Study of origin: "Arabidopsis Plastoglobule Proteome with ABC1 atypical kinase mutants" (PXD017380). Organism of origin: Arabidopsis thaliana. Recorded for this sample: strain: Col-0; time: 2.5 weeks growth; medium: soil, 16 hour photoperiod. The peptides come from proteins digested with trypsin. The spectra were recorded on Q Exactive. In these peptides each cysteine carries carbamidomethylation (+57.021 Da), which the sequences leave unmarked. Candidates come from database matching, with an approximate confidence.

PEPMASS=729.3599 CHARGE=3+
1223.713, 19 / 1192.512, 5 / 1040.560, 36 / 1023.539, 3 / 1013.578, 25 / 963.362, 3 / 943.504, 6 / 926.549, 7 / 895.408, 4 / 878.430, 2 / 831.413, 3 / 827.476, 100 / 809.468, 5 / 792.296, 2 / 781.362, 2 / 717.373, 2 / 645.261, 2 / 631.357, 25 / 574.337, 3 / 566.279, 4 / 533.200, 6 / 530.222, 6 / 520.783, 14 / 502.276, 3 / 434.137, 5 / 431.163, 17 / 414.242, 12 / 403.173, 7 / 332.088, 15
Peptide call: [Formyl]-GMDVVDM[Oxidation]GNPLSVPVGGATLGR 85%
Chemical formula: C91H152N26O32S2
Precursor mass error: +3.3 ppm
Matched intensity: 72%
Cleavages seen: 11 of 21
Protein: ATP synthase subunit beta, chloroplastic (atpB, P19366)
Organism: Arabidopsis thaliana
Measured neutral mass: 2185.058 Da
Stretches of unproven order: G1-D3, G8-N9, P10-L11, P14-V15, G17-R22
Fragment matches:
332.088: b3
414.242: y9^2
431.163: b4
434.137: internal DM[Oxidation]GN
530.222: b5
574.337: y6
631.357: y7
645.261: b6
792.296: b7
809.468: y9-18
827.476: y9
926.549: y10
963.362: b9
1013.578: y11
1223.713: y13